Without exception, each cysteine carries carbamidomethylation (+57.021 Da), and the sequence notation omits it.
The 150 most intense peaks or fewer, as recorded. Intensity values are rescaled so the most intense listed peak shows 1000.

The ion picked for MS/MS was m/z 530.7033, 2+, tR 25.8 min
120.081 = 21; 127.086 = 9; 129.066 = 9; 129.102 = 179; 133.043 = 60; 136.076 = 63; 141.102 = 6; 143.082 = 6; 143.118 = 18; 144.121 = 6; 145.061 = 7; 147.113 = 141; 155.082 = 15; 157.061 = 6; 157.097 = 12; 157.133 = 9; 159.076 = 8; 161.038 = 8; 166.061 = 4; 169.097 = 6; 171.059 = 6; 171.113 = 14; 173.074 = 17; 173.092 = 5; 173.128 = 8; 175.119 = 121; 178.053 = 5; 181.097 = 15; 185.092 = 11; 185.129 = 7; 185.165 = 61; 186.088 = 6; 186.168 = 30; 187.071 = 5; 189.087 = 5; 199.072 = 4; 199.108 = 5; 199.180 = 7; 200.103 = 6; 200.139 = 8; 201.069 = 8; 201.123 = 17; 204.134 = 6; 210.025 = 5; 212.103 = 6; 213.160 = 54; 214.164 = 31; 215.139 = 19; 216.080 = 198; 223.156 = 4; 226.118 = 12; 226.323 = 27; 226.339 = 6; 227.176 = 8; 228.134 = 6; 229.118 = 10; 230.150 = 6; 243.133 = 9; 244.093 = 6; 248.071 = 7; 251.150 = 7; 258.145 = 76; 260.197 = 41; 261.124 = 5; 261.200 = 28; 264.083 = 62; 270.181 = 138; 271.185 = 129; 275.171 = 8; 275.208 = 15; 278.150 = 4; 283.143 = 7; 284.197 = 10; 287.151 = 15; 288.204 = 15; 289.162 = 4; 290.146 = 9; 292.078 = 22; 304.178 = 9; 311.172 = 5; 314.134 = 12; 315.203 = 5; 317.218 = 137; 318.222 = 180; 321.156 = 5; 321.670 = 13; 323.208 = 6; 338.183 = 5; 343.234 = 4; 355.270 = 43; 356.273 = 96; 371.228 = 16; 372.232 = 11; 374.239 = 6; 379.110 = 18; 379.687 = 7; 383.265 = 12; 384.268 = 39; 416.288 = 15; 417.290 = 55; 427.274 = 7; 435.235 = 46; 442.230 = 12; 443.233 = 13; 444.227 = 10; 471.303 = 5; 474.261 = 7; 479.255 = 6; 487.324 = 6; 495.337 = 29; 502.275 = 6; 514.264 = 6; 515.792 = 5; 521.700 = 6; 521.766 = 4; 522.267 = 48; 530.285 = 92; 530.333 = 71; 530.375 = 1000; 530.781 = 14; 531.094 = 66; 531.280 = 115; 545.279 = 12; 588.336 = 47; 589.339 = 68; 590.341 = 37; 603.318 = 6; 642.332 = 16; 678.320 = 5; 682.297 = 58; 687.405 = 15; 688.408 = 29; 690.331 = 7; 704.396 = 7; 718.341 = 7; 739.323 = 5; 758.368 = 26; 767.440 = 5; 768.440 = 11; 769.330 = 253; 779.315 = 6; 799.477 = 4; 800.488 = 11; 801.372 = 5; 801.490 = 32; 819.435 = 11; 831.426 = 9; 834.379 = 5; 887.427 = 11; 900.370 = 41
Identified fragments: 133.043 (a_1) | 136.076 (imm. Y) | 175.119 (y_1) | 264.083 (a_2) | 292.078 (b_2) | 321.156 (y_2-NH3) | 338.183 (y_2) | 379.110 (b_3) | 435.235 (y_3) | 521.700 (p-H2O++) | 522.267 (y_4) | 682.297 (y_5) | 769.330 (y_6) | 900.370 (y_7)
Peptide: CMSCSPYR (confidence 0.99)
PTMs: only the fixed ones
Monoisotopic mass: 1059.3936 Da
Explained intensity: 16%
Cleavages seen: 7 of 7
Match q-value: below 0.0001
Taxon: Rattus norvegicus
Observed mass: 1059.392 Da

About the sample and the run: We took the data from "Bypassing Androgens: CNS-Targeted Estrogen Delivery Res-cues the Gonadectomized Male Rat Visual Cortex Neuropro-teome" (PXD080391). The sample was taken from Rattus norvegicus. Peptides were produced with trypsin as the protease. Data were collected on Orbitrap Exploris 480.